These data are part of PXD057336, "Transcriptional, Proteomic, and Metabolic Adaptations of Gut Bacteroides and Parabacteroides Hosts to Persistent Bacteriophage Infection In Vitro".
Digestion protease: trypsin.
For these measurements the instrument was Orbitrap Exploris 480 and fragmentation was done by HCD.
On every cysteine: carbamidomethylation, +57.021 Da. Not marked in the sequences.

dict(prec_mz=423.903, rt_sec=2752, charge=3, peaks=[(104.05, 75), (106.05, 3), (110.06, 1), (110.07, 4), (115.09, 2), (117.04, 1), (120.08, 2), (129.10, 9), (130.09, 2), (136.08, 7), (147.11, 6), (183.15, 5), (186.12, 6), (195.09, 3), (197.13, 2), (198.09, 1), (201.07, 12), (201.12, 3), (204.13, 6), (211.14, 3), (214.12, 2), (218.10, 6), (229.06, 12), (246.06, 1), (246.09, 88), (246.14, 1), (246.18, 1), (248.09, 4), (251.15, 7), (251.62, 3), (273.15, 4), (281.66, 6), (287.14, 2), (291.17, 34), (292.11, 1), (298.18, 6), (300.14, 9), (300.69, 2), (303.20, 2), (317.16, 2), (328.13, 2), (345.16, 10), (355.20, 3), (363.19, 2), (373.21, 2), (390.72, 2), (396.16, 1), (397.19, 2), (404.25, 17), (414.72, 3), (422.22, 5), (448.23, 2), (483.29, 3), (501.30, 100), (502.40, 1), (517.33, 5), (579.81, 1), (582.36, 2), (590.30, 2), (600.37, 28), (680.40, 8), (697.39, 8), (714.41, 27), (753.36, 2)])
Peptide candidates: {"LGHNPAYLTGVK": 0.90}
Formula: C58H92N16O16
Calculated mass: 1268.6877 Da
Matched intensity: 13%
Neutral mass: 1268.687 Da
Residues whose order the peaks leave open: L1-N4, P5-A6
Assigned peaks:
147.11,y1
246.18,y2
303.20,y3
404.25,y4
517.33,y5
680.40,y6
422.22,b4
590.30,b6
753.36,b7
129.10,y1-18
130.09,y1-17
251.62,b5-17^2
287.14,b6-17^2
110.07,Imm-H
136.08,Imm-Y
Probable second peptide in the scan: MNVPISGK (2+, m/z 423.23): y2 204.13, b2 246.09, y3 291.17, b3 345.16, y5 501.30, y6 600.37, y7 714.41